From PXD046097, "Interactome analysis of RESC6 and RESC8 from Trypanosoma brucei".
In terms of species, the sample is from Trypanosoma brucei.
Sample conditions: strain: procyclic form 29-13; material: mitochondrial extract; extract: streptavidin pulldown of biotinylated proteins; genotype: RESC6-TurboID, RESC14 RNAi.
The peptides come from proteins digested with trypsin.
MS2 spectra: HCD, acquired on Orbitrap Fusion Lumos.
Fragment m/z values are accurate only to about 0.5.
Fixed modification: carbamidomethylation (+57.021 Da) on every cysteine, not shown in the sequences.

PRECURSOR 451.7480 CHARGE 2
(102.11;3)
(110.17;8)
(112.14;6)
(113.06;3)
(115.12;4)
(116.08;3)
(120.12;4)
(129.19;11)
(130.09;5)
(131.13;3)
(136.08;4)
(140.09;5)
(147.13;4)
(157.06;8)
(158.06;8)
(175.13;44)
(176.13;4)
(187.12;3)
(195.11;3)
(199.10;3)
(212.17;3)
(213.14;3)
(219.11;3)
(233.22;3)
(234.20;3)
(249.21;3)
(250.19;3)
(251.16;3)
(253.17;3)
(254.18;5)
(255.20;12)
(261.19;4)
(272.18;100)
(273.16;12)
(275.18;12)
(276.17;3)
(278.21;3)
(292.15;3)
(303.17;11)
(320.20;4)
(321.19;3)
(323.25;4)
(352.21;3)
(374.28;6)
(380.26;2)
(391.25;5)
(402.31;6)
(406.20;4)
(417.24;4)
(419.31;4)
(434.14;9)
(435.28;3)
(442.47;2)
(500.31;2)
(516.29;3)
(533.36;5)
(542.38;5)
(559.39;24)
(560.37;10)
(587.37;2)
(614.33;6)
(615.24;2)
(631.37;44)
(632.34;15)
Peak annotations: 129.19 = a1+, 136.08 = immonium Y, 158.06 = y1-NH3+, 175.13 = y1+, 255.20 = y2-NH3+, 272.18 = y2+, 303.17 = b2-NH3+, 320.20 = b2+, 391.25 = a3+, 402.31 = b3-NH3+, 419.31 = b3+, 516.29 = b4+, 614.33 = b5-NH3+, 615.24 = b5-NH3+ isotope, 631.37 = b5+, 632.34 = b5+ isotope
First choice: RYVPDPR (confident)
Molecular formula: C40H63N13O11
Theoretical neutral mass: 901.4770 Da
Explained intensity: 55%
Backbone bonds with an ion: 5 of 6
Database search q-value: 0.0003
Protein: NADH dehydrogenase [ubiquinone] 1 alpha subcomplex assembly factor 3 (Tb11.01.1500, Q383V4)
Stretches of unproven order: R1-Y2